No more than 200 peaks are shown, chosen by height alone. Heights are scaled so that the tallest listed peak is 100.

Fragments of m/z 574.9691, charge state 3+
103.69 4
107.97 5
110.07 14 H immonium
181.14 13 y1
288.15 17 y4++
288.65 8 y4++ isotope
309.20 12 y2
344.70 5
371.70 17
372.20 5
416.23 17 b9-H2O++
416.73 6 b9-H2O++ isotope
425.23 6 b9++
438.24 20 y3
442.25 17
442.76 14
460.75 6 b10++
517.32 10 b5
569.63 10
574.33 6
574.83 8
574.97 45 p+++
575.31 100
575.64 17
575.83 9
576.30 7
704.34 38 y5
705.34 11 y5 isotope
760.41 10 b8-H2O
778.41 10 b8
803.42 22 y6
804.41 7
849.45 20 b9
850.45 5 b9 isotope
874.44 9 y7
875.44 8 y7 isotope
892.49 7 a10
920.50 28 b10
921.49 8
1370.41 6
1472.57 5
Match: R(+6.02)PASVSSSAAVEHEQR(+6.02)
Confidence: 99%
Alternatives: none close
Modifications: a heavy SILAC label on R1 and a heavy SILAC label on R16
Elemental formula: C57[13C]12H115N25O26
Calculated monoisotopic mass: 1721.8848 Da
Precursor mass error: +0.4 ppm
Backbone bonds with an ion: 9 of 15
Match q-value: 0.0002
From protein: Interferon regulatory factor 2-binding protein 2 (IRF2BP2, Q7Z5L9)
Organism: Homo sapiens
Measured neutral mass: 1721.885 Da

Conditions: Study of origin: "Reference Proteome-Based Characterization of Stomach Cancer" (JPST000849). This sample is of Homo sapiens origin. Sample conditions: strain: SNU-16; material: cells; health: stomach cancer; fraction: fraction 6. Enzymatic digestion was performed using trypsin. The measurements used Q Exactive as the mass spectrometer and HCD for fragmentation.